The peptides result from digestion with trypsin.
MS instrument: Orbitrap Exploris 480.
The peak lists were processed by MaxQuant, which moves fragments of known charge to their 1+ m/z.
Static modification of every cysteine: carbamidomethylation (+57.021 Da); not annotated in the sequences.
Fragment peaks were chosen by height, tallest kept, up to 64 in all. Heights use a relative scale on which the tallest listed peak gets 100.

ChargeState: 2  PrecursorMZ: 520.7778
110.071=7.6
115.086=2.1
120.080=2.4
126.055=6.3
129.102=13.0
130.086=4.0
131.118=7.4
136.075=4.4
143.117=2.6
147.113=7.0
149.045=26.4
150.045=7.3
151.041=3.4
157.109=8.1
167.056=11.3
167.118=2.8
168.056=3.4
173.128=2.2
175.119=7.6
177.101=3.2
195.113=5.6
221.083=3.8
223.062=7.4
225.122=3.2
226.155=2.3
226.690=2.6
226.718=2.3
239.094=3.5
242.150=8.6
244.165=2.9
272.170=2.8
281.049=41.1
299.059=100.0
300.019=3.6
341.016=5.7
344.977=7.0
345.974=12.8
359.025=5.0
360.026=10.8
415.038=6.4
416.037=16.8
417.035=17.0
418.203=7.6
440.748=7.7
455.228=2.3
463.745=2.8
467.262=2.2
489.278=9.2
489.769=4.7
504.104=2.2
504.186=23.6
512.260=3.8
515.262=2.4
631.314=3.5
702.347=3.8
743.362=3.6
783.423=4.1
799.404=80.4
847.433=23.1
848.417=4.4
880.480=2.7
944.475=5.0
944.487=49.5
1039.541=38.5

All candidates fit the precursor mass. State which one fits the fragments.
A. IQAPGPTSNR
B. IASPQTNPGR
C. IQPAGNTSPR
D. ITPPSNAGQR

C; IQPAGNTSPR.

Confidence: 99%
Peak identities:
- 157.11: y1-H2O
- 175.12: y1
- 225.12: b2-NH3
- 242.15: b2
- 272.17: y2
- 455.23: y9-H2O++
- 467.26: b5
- 512.26: prec-NH3++
- 631.31: y6
- 702.35: y7
- 799.40: y8
- 848.42: b9-H2O